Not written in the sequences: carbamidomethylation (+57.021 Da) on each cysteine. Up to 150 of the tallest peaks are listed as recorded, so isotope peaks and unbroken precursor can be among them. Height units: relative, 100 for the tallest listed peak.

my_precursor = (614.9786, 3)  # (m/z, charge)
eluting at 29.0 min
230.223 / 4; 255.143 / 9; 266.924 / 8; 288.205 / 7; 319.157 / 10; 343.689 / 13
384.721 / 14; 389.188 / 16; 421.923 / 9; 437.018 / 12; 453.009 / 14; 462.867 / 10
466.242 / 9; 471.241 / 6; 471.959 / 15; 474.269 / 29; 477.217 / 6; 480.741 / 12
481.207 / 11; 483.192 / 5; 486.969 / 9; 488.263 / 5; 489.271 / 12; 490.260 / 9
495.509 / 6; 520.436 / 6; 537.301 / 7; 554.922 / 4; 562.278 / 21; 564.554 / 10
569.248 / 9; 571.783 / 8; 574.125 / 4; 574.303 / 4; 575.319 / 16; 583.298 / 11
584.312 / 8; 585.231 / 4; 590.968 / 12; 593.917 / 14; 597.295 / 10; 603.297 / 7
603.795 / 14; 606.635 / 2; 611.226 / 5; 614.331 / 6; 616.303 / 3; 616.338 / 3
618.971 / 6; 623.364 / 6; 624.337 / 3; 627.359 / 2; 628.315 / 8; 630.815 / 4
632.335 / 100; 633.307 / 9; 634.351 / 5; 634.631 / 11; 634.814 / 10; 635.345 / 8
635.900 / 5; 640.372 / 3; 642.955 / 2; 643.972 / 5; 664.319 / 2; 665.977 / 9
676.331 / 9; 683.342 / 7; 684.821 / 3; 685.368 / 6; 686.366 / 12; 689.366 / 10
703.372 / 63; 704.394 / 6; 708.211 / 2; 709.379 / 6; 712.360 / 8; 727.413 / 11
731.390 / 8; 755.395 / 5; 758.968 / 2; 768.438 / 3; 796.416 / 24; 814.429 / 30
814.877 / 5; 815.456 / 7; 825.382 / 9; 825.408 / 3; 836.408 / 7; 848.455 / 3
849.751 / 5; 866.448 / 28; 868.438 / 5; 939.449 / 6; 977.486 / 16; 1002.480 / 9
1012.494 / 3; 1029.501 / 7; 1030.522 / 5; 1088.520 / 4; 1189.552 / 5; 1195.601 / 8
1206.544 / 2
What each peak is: y2 at 288.205, y4 at 474.269, y5 at 575.319, y6 at 632.335, y7 at 703.372, y8 at 866.448, y9 at 1029.501, b6 at 640.372, b7 at 727.413, b8 at 814.429, b9 at 977.486, b12++ at 634.814, y7-H2O at 685.368, y9-NH3 at 1012.494, y16-H2O++ at 848.455, b5-H2O++ at 255.143, b7-H2O at 709.379, b8-H2O at 796.416, b9-NH3++ at 480.741, b10-NH3++ at 562.278, b11-H2O++ at 597.295, b13-H2O++ at 676.331
Peptide: EKTAPLSSYYAGTGELR (99%)
Formula: C81H127N21O28
Mass error: -1.1 ppm
Matched intensity: 42%
Backbone bonds with an ion: 9 of 16
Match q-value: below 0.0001
Species: Brucella abortus
Precursor neutral mass: 1841.914 Da

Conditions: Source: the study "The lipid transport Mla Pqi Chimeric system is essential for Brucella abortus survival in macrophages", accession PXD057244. Organism(s): Brucella abortus. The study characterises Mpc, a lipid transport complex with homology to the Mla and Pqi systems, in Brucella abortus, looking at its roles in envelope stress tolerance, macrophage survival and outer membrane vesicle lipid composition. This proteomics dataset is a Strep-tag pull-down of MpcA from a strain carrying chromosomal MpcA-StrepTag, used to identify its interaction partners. Recorded for this sample: material: cell lysate; extract: Strep-tag affinity pull-down of MpcA (MagStrep XT beads). Digested with trypsin. Acquisition was done on timsTOF Pro.